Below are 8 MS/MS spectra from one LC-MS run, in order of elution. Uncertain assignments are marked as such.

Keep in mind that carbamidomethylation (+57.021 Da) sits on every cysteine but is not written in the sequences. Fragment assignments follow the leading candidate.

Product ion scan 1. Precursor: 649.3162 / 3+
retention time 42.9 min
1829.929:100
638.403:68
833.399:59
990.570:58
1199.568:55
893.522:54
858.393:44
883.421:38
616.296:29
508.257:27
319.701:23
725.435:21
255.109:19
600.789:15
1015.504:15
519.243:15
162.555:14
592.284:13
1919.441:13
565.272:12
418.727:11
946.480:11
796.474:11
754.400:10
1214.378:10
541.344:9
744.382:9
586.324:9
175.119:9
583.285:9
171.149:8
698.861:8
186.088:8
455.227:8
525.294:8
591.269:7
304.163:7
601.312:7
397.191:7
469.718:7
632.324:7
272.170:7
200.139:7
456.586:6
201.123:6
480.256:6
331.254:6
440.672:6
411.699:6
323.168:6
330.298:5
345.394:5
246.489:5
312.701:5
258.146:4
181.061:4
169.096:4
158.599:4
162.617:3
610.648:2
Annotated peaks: 175.12 y1, 272.17 y2, 541.34 y5, 638.40 y6, 319.70 y6^2, 725.44 y7, 796.47 y8, 893.52 y9, 990.57 y10, 169.10 b2-NH3, 858.39 b9-H3PO4
Proposed sequence: KGQGS(ph)ESTTPPASPGVIPR 25%; else KGQGSESTT(ph)PPASPGVIPR 25%; else KGQGSES(ph)TTPPASPGVIPR 25%; else KGQGSEST(ph)TPPASPGVIPR 10%
The peaks do not settle the modification site.

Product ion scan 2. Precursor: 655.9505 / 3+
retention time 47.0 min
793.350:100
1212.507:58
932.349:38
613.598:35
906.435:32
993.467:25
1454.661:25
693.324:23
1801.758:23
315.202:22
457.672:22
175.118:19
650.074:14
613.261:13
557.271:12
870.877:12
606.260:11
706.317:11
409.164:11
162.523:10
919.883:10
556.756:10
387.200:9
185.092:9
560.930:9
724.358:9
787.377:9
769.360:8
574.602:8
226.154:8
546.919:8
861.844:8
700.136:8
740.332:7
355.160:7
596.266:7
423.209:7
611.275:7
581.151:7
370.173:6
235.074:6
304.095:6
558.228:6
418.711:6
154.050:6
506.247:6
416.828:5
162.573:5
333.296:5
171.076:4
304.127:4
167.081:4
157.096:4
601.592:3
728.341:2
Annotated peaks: 175.12 y1, 387.20 y3, 706.32 y6, 793.35 y7, 906.44 y8, 993.47 y9, 693.32 y13^2, 870.88 y16^2, 613.26 y17^3, 370.17 y3-NH3, 556.76 y10-H2O^2, 1454.66 y14-H3PO4
Proposed sequence: GAPSTS(ph)PSAHSISSMTPDR 65%; else GAPS(ph)TSPSAHSISSMTPDR 30%; else GAPST(ph)SPSAHSISSMTPDR 5%
The peaks do not settle the modification site.

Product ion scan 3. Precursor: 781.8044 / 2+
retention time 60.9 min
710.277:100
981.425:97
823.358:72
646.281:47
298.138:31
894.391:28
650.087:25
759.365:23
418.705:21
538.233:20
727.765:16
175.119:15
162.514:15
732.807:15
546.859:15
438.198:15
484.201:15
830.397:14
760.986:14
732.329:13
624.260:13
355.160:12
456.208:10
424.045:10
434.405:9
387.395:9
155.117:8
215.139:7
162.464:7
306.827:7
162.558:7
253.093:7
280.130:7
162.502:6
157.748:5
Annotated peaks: 175.12 y1, 538.23 y4, 710.28 y6, 823.36 y7, 894.39 y8, 981.43 y9, 646.28 y6-CH4SO, 759.37 y7-CH4SO, 830.40 y8-CH4SO, 298.14 b3-H3PO4, 355.16 b4-H3PO4, 484.20 b5-H3PO4, 253.09 a2, 732.81 precursor-H3PO4^2
Proposed sequence: S(ph)IDGESALGDTM(ox)DR 99%
Formula: C57H96N17O30PS
Precursor mass error: -1.6 ppm
Bonds covered: 6 of 13

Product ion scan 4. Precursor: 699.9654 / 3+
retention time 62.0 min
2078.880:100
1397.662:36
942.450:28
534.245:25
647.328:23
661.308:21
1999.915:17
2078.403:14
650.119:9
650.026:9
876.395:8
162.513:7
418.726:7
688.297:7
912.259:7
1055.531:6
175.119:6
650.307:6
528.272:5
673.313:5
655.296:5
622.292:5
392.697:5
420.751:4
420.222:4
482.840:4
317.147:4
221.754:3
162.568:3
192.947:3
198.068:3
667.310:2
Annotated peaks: 175.12 y1, 534.25 y5, 647.33 y6, 392.70 y7^2, 942.45 y9, 1055.53 y10, 528.27 y10^2, 912.26 b7-H2O, 667.31 precursor-H3PO4^3
Proposed sequence: ERSS(ph)DDCIIGTHLGMGNR 50%; else ERS(ph)SDDCIIGTHLGMGNR 40%
The peaks do not settle the modification site.

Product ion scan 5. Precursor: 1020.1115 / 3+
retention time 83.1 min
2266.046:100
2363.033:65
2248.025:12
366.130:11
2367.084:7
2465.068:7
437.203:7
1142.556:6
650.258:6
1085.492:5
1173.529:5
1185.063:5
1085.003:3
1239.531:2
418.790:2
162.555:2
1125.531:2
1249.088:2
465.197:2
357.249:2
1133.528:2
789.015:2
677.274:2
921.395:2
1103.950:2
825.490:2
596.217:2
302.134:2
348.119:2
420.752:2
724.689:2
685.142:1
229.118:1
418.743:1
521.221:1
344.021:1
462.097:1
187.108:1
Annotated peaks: 357.25 y3, 1125.53 y10, 2465.07 y23, 366.13 b3, 465.20 b4, 825.49 y8-H3PO4, 1085.00 y21-H3PO4^2, 2266.05 y22-H3PO4, 1133.53 y22-H3PO4^2, 1173.53 y22-H2O^2, 2367.08 y23-H3PO4, 348.12 b3-H2O, 677.27 b6-H2O, 437.20 a4, 229.12 int VE, 302.13 int SDV
Proposed sequence: YSDVETPPSATGYSYAEDSDSGVRS(ph)PLK 70%; else YSDVETPPSATGYSYAEDSDS(ph)GVRSPLK 15%
The peaks do not settle the modification site.

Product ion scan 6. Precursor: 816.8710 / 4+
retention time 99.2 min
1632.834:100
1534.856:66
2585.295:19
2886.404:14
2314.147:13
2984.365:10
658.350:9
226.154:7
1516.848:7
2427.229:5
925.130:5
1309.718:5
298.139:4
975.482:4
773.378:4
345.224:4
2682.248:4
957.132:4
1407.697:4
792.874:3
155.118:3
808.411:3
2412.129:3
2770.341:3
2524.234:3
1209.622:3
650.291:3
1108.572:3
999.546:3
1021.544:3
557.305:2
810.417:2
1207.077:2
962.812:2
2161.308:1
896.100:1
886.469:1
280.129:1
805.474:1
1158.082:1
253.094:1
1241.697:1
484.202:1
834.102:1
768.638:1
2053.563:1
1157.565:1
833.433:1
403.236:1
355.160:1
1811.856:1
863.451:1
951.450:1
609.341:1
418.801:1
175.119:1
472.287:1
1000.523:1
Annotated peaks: 175.12 y1, 472.29 y4, 609.34 y5, 805.47 y7, 403.24 y7^2, 1021.54 y9, 1108.57 y10, 1209.62 y11, 2412.13 y21, 957.13 y26^3, 2984.37 y27, 2314.15 y21-H3PO4, 1157.57 y21-H3PO4^2, 2427.23 y22-H3PO4, 2585.30 y24-H3PO4, 2886.40 y27-H3PO4, 298.14 b3-H3PO4, 355.16 b4-H3PO4, 484.20 b5-H3PO4, 253.09 a2
Proposed sequence: S(ph)IDGESALGDTLDRLS(ph)QHTSSEPVHSLPR 65%; else S(ph)IDGESALGDT(ph)LDRLSQHTSSEPVHSLPR 20%
The peaks do not settle the modification site.

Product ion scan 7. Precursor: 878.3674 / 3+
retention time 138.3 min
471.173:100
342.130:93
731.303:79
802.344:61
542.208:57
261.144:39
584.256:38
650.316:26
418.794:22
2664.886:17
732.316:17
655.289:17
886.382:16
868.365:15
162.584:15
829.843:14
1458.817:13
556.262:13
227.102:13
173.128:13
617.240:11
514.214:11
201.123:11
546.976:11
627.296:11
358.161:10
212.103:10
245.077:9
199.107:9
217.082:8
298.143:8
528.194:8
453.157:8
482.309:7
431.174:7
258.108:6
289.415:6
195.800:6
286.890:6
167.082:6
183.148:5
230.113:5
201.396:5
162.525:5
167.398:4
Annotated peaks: 261.14 y2, 731.30 y6, 802.34 y7, 201.12 b2, 431.17 b4, 617.24 b6, 298.14 b3-H2O, 528.19 b5-H2O, 886.38 b9-H3PO4, 173.13 a2, 342.13 int PED, 358.16 int DEL, 471.17 int PEDE, 584.26 int PEDEL
Proposed sequence: SLDDDASS(ph)ITSEQTSTIAPEDELE 25%; else SLDDDASSITSEQTS(ph)TIAPEDELE 20%; else SLDDDAS(ph)SITSEQTSTIAPEDELE 15%; else SLDDDASSITS(ph)EQTSTIAPEDELE 10%
The peaks do not settle the modification site.

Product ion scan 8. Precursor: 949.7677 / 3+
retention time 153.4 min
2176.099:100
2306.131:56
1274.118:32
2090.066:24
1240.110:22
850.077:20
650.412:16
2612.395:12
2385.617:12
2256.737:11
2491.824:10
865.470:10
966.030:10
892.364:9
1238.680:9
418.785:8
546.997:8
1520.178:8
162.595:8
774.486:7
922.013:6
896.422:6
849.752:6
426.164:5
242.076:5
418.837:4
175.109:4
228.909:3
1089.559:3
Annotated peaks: 1238.68 y11, 865.47 y15^2, 922.01 y16^2, 2090.07 y18, 1274.12 y23-H3PO4^2, 175.11 a2
Proposed sequence: TTSGDES(ph)CSLTSFRPATLTVTNFFK 20%; else TTS(ph)GDESCSLTSFRPATLTVTNFFK 20%; else TTSGDESCS(ph)LTSFRPATLTVTNFFK 15%
The peaks do not settle the modification site.

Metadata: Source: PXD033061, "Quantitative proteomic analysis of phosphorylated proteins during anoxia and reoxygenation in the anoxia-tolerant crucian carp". The specimen is from Carassius carassius. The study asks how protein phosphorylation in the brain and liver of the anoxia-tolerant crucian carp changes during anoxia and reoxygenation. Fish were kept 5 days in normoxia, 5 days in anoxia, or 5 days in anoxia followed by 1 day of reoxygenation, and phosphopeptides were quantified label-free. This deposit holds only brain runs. The sample: material: brain; extract: phosphopeptides (TiO2 enrichment). Digestion enzyme: trypsin. Data acquired on Q Exactive.